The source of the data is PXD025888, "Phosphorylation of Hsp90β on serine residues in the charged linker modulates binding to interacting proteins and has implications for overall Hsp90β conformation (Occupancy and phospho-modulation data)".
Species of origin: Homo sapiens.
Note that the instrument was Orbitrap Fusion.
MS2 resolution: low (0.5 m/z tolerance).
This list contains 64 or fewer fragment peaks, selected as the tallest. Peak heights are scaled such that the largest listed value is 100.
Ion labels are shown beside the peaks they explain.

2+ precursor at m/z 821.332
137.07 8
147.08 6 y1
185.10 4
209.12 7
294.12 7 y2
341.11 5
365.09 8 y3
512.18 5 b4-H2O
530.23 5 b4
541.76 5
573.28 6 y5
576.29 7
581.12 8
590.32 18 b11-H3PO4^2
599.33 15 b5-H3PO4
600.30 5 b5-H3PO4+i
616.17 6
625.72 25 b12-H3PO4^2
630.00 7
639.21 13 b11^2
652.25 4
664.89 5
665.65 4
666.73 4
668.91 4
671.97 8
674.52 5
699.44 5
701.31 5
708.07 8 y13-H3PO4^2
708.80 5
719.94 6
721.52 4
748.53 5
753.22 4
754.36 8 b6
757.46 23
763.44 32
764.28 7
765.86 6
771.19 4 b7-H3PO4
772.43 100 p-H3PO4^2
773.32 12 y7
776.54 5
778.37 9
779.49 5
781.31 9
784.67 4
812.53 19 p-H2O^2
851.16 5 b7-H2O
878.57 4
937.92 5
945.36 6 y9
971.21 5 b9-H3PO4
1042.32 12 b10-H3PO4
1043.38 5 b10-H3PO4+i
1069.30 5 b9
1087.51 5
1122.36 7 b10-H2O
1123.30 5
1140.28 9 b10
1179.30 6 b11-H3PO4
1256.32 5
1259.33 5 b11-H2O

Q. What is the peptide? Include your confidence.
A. EREDS[Phospho]GDAEAHAFK (99%)

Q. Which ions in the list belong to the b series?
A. b4, b6, b9, b10 and b11.

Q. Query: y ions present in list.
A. y1, y2, y3, y5, y7 and y9.

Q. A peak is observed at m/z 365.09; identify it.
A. m/z: 365.09 | Ion: y3 | Description: the last 3 residues (AFK), charge 1+

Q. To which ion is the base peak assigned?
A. At m/z 772.43 the ion is p-H3PO4^2, which denotes the whole peptide after loss of phosphoric acid.